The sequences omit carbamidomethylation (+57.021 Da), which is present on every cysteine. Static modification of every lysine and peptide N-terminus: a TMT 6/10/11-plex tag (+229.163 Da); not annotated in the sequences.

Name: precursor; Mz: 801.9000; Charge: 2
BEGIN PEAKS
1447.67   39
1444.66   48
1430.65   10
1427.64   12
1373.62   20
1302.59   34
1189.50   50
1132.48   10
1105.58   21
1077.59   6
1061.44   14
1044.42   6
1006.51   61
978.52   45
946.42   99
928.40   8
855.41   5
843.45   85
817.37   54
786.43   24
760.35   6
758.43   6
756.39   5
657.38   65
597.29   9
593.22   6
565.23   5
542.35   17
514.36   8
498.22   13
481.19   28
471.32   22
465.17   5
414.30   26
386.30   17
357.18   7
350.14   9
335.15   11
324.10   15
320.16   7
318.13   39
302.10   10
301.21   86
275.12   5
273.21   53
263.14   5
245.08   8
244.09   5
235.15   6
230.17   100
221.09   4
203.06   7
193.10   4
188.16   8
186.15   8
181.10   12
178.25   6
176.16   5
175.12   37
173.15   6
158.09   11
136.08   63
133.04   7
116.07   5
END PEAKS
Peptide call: AIGADEGYVYCR [very strong]
PTMs: only the fixed ones; Precursor mass error: +9.0 ppm; Share of listed intensity explained: 85%; Cleavages seen: 11 of 11; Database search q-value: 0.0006; From protein: NADH dehydrogenase (Quinone) (Dhaf_1397, B8FNS8); Protein positions: 226-237; Species: Desulfitobacterium hafniense; Residues whose order the peaks leave open: none
Assigned peaks:
y1	175.12
y2	335.15
y3	498.22
y4	597.29
y5	760.35
y6	817.37
y7	946.42
y8	1061.44
y9	1132.48
y10	1189.50
y11	1302.59
b1	301.21
b2	414.30
b3	471.32
b4	542.35
b5	657.38
b6	786.43
b7	843.45
b8	1006.51
b9	1105.58
y1-NH3	158.09
y2-NH3	318.13
y3-NH3	481.19
y7-H2O	928.40
y8-NH3	1044.42
a1	273.21
a2	386.30
a4	514.36
a6	758.43
a8	978.52
a9	1077.59
int(GY-CO)	193.10
int(GY)	221.09
int(YV-CO)	235.15
int(GAD)	244.09
int(DE)	245.08
int(YV)	263.14
int(DEG)	302.10
int(GYV)	320.16
int(YC)	324.10
int(EGY)	350.14
int(IGAD)	357.18
int(DEGY)	465.17
imm C(cam)	133.04
imm Y	136.08
intact tag	230.17

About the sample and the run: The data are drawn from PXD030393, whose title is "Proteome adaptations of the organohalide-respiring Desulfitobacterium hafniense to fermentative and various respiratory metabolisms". Sample from Desulfitobacterium hafniense DCB-2. Sample conditions: strain: DCB-2; material: cells; extract: OFF-Gel peptide fraction; fraction: 01. Enzymatic digestion was performed using trypsin. The peptide ions were fragmented by HCD; the mass spectrometer was Orbitrap Fusion Lumos.